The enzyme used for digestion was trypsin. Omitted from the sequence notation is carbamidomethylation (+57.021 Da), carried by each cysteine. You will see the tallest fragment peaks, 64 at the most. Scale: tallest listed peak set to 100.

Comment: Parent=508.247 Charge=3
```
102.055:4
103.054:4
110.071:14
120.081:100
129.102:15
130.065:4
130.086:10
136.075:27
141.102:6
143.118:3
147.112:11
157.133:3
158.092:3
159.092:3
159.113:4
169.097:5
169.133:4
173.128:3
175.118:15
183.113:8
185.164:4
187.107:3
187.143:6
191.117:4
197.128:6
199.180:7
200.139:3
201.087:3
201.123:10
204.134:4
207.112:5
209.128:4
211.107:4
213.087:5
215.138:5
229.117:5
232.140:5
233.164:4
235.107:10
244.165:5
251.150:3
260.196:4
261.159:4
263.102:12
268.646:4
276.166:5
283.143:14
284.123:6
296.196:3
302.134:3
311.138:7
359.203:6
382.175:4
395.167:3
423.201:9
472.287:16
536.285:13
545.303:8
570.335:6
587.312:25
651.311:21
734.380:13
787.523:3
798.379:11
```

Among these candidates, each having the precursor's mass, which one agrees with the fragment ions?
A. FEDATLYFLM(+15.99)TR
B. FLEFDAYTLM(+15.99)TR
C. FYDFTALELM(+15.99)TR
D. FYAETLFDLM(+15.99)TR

It is D, FYAETLFDLM(+15.99)TR. b and y ions matched in the spectrum: 5 for A, 6 for B, 6 for C and 9 for D.

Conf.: near certain, 99%
Interpreted peaks:
102.055  imm. E
120.081  imm. F
136.075  imm. Y
158.092  y1-NH3
175.118  y1
187.143  int(TL-CO)
197.128  int(TL-H2O)
201.087  int(AE)
201.123  int(DL-CO)
207.112  int(YA-CO)
215.138  int(TL)
229.117  int(DL)
233.164  int(LF-CO)
235.107  int(YA)
261.159  int(LF)
263.102  int(FD)
268.646  y4²⁺
276.166  y2
283.143  a2
284.123  int(AET-H2O)
302.134  int(AET)
311.138  b2
359.203  y3-CH4SO
382.175  b3
423.201  y3
472.287  y4-CH4SO
536.285  y4
587.312  y5-CH4SO
651.311  y5
734.380  y6-CH4SO
798.379  y6